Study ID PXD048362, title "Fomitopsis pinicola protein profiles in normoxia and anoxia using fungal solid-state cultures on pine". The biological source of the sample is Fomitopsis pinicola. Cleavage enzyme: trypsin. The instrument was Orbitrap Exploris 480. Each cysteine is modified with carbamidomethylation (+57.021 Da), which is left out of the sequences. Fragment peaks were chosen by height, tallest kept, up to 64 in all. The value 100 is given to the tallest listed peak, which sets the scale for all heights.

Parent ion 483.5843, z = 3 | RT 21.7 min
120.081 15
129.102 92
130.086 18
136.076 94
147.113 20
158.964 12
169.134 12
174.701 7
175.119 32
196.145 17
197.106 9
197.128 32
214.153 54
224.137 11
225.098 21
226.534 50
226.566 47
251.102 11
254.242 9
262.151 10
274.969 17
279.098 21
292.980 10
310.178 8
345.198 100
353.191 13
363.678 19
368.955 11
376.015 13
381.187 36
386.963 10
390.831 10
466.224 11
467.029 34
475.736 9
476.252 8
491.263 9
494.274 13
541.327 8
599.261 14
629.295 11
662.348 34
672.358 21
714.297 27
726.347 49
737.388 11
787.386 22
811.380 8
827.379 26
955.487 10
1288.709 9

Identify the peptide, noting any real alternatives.
HSGVIKLDDSSYK
Est. probability: 99%

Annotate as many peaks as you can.
ion	m/z
y1	147.11
y2	310.18
y5	599.26
y6	714.30
y7	827.38
y8	955.49
b2	225.10
b4	381.19
b5	494.27
y1-H2O	129.10
y1-NH3	130.09
y4-H2O	466.22
a2	197.11
a4	353.19
Imm-Y	136.08